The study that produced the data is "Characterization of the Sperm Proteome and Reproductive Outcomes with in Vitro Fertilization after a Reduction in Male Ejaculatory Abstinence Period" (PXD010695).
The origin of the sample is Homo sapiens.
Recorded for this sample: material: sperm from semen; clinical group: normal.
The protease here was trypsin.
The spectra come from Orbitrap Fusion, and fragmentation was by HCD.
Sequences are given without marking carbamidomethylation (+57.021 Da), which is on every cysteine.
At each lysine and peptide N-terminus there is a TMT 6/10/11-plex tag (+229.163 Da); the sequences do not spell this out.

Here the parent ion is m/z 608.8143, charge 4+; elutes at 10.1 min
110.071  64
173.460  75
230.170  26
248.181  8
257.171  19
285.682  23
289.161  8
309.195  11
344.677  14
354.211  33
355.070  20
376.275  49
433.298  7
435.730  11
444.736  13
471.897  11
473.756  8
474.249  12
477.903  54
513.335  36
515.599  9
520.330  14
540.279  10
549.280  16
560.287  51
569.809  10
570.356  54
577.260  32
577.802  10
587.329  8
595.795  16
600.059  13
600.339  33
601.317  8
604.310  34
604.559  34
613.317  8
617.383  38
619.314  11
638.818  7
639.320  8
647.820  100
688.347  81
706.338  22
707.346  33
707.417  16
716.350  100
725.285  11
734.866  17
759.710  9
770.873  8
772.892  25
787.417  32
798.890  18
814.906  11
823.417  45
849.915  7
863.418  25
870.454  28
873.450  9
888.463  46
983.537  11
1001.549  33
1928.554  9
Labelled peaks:
| m/z | ion |
|---|---|
| 376.275 | y1 +K |
| 513.335 | y2 +H |
| 257.171 | y2++ |
| 570.356 | y3 +G |
| 285.682 | y3++ |
| 707.417 | y4 +H |
| 354.211 | y4++ |
| 540.279 | y7++ +DQE |
| 604.310 | y8++ +Q |
| 647.820 | y9++ +S |
| 716.350 | y10++ +H |
| 477.903 | y10+++ |
| 772.892 | y11++ +I |
| 515.599 | y11+++ |
| 823.417 | y12++ +T |
| 549.280 | y12+++ |
| 560.287 | b3 +SQN(+0.98) |
| 688.347 | b4 +Q |
| 787.417 | b5 +V |
| 888.463 | b6 +T |
| 1001.549 | b7 +I |
| 569.809 | b8++ +H |
| 613.317 | b9++ +S |
| 734.866 | b11++ +QD |
| 798.890 | b12++ +Q |
| 863.418 | b13++ +E |
| 473.756 | y6-H2O++ |
| 474.249 | y6-NH3++ |
| 595.795 | y8-NH3++ |
| 638.818 | y9-H2O++ |
| 707.346 | y10-H2O++ |
| 814.906 | y12-NH3++ |
| 870.454 | b6-H2O |
| 983.537 | b7-H2O |
| 604.559 | prec-NH3++++ |
| 110.071 | H immonium |
| 230.170 | tag ion |
| 639.320 | y9-H2O++ iso1 |
Interpretation: SQN(+0.98)QVTIHSQDQEHGHK [85%]; or SQ(+0.98)NQVTIHSQDQEHGHK [10%]
Same sequence; the site is what is uncertain.
PTMs: deamidation on N3; Theoretical neutral mass: 2431.2246 Da; Error: +1.4 ppm; Share of listed intensity explained: 74%; Bonds covered: 14 of 16; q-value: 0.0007; Source protein: Semenogelin-2 (SEMG2, Q02383); Position in protein: 326-342; Species: Homo sapiens; Measured neutral mass: 2431.228 Da; Order taken from the database: S1-N3